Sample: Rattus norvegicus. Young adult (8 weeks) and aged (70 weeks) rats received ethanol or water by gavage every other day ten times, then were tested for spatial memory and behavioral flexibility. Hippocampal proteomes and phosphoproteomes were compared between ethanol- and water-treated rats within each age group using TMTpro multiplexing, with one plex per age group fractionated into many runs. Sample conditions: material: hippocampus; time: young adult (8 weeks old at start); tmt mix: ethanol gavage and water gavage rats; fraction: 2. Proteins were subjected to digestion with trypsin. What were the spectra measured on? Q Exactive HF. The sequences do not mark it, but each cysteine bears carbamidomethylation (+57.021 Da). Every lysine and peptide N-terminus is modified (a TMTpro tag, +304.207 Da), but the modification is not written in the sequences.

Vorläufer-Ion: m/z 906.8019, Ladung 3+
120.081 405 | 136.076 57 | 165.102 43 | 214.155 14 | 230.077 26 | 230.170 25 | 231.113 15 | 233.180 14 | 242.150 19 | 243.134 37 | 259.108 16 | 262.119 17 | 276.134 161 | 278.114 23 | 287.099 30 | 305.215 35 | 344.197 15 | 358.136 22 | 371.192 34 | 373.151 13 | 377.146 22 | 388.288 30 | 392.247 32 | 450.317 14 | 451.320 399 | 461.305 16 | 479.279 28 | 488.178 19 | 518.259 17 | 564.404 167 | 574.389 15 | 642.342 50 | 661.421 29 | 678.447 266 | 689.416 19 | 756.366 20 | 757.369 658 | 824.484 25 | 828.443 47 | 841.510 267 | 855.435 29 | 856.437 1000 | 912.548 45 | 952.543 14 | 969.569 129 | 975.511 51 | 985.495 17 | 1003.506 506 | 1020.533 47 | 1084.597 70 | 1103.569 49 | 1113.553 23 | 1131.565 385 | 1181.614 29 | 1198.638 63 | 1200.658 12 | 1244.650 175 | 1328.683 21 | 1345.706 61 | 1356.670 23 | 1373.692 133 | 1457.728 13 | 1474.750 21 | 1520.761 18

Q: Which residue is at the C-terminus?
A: K = lysine.

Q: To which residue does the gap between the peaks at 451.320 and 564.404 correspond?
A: Difference 113.084, in line with leucine or isoleucine (L/I) (residue mass 113.084).

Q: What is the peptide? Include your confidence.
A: SSYDVFQLEFNDGAYNIK
Match confidence: 0.99

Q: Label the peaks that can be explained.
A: y1 +K at 451.320, y2 +I at 564.404, y3 +N at 678.447, y4 +Y at 841.510, y5 +A at 912.548, y6 +G at 969.569, y7 +D at 1084.597, y8 +N at 1198.638, y9 +F at 1345.706, y10 +E at 1474.750, b1 +S at 392.247, b2 +S at 479.279, b3 +Y at 642.342, b4 +D at 757.369, b5 +V at 856.437, b6 +F at 1003.506, b7 +Q at 1131.565, b8 +L at 1244.650, b9 +E at 1373.692, b10 +F at 1520.761, y3-NH3 at 661.421, y4-NH3 at 824.484, y6-NH3 at 952.543, y8-NH3 at 1181.614, y9-NH3 at 1328.683, y10-NH3 at 1457.728, b6-H2O at 985.495, b7-H2O at 1113.553, b9-NH3 at 1356.670, a5 at 828.443, a6 at 975.511, a7 at 1103.569, int. QL-CO at 214.155, int. ND at 230.077, int. QL at 242.150, int. LE at 243.134, int. FN at 262.119, int. FQ at 276.134, int. YN at 278.114, int. NDG at 287.099, int. NDGA at 358.136, int. QLE at 371.192, int. FND at 377.146, int. FQLE at 518.259, immonium F at 120.081, immonium Y at 136.076, whole tag at 305.215

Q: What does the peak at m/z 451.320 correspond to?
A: At m/z 451.320 the ion is y1, which denotes the last residue (K), charge 1+.

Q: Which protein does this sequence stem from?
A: Fascin (Fscn1, P85845), residues 409 to 426 (not unique: other genes encoding it, 2).